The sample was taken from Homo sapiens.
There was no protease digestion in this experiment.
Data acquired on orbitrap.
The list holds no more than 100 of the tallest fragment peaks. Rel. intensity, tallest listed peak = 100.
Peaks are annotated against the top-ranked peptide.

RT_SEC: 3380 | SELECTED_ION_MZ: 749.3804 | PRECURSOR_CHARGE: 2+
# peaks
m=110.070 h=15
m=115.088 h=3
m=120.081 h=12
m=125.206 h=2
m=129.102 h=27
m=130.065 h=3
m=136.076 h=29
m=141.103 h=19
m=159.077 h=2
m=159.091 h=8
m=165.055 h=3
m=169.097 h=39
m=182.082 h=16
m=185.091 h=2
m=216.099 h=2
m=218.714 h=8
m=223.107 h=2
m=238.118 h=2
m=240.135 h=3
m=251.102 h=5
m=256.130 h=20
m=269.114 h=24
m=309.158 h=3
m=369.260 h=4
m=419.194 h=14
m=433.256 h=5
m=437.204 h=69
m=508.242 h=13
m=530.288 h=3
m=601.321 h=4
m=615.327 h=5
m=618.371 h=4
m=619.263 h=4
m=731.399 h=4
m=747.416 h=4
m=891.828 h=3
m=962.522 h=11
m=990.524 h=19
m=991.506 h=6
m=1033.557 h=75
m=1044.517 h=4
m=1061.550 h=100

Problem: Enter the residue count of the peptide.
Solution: Residue count: 13.

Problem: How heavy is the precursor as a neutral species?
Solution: 1496.746 Da, which is the difference m/z − 1.00728 multiplied by 2.

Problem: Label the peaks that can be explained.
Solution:
  182.082 y1 +Y
  269.114 y2 +S
  437.204 y4 +PA
  508.242 y5 +A
  433.256 b3 +RYL
  618.371 b5 +GK
  747.416 b6 +E
  990.524 b8 +GW
  1061.550 b9 +A
  615.327 b11(2+) +PA
  251.102 y2-H2O
  419.194 y4-H2O
  962.522 a8
  1033.557 a9
  141.103 internal AP-CO
  159.077 internal AS
  169.097 internal AP
  238.118 internal PAS-H2O
  240.135 internal APA
  256.130 internal PAS
  136.076 imm. Y
  159.091 imm. W

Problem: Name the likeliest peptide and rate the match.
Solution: RYLGKEGWAPASY
Conf.: very strong, 99%